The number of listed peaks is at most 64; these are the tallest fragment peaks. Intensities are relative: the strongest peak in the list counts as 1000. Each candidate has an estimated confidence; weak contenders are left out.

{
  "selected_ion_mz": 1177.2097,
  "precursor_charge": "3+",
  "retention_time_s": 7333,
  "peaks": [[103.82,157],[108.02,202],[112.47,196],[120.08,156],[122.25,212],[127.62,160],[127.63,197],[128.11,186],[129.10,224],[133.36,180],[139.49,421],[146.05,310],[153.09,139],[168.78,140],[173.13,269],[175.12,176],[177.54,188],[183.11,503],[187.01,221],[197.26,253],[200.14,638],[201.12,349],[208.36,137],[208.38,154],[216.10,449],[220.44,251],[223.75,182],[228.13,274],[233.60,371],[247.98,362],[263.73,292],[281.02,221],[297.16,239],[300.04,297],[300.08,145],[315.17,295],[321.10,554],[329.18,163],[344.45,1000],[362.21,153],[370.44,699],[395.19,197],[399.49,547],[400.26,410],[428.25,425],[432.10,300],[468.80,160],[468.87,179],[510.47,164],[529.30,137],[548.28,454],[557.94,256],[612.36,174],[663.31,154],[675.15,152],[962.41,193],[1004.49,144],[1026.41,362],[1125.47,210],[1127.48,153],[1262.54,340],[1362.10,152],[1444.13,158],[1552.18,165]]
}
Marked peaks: y3+ +TNK at 362.21; y4+ +W at 548.28; y5+ +D at 663.31; y8+ +SEM(ox) at 1026.41; y9+ +V at 1125.47; y10+ +H at 1262.54; y24++ at 1362.10; b2+ +VT at 201.12; b3+ +N at 315.17; b4+ +L at 428.25; b5+ +T at 529.30; y1-H2O+ at 129.10; b2-H2O+ at 183.11; b3-H2O+ at 297.16; a2+ at 173.13; a4+ at 400.26; TNL internal at 329.18; immonium F at 120.08
Peptide call: VTNLTDYGCFVEIEEGVEGLVHVSEM(ox)DWTNK (90%)
Molecular formula: C154H233N37O54S2 | Calculated monoisotopic mass: 3528.6065 Da | Precursor error: +0.2 ppm | Matched intensity: 29% | Protein match: Small ribosomal subunit protein bS1 (rpsA, P0AG69) | Protein positions: 284-314 | Residues whose order the peaks leave open: V1-T2, D6-Y7, G8-V21, S24-M26, T29-K31

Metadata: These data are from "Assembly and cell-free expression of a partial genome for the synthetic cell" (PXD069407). Conditions of this sample: material: cell-free expression reaction (PURE system); time: 16 h at 37 °C; extract: tryptic digest. Proteins were digested with trypsin. The instrument in this experiment was Q Exactive.